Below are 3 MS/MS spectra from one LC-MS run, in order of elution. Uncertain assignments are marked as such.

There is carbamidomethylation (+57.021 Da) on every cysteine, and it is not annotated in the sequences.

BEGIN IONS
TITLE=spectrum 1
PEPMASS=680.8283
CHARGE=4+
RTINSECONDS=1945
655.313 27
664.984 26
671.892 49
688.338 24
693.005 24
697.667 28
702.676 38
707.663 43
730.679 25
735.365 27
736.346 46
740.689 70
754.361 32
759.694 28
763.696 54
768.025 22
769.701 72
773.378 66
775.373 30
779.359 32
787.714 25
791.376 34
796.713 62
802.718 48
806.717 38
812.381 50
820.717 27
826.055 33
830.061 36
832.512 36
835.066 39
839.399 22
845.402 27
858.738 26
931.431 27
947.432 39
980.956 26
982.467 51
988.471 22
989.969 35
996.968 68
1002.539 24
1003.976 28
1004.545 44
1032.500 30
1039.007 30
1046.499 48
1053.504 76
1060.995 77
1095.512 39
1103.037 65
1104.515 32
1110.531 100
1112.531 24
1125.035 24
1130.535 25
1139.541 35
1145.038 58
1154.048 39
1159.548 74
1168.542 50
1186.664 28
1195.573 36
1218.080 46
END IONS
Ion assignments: no assignments
Peptide: none found
Precursor neutral mass: 2719.284 Da

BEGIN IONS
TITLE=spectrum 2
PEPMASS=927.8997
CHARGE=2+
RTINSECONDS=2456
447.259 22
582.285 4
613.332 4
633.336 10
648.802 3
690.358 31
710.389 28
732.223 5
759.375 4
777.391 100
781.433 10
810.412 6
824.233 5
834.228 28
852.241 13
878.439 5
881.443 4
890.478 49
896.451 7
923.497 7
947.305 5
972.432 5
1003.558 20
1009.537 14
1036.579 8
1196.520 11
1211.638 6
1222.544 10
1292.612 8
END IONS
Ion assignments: no assignments
Peptide: none found
Precursor neutral mass: 1853.785 Da

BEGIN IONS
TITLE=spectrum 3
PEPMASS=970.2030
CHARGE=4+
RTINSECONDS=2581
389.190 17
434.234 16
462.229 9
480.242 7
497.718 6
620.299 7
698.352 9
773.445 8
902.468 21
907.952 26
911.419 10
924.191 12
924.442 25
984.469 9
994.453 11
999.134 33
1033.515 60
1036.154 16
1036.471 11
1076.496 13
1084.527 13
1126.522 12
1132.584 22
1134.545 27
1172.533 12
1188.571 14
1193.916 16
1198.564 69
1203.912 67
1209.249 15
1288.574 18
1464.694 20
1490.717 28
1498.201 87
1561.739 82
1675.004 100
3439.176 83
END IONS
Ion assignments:
773.45	y6+
902.47	y7+
1033.52	y8+
1132.58	y9+
1561.74	y25++
480.24	b5+
1076.50	b18++
462.23	b5-H2O+
698.35	int PPVFEQ
Peptide: EGPPVFEQPEMTYEKLM(+15.99)EYGNM(+15.99)LVMEQENVKR
Match probability: 0.25
Other contenders: EGPPVFEQPEM(+15.99)TYEKLMEYGNM(+15.99)LVMEQENVKR, probability 0.20; EGPPVFEQPEM(+15.99)TYEKLM(+15.99)EYGNMLVMEQENVKR, probability 0.10
Precursor neutral mass: 3876.783 Da

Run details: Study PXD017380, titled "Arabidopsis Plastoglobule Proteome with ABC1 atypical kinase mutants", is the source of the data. The sample derives from Arabidopsis thaliana. The sample: strain: Col-0; time: 2.5 weeks growth; medium: soil, 16 hour photoperiod. Proteolysis: trypsin. The mass spectrometer was Q Exactive.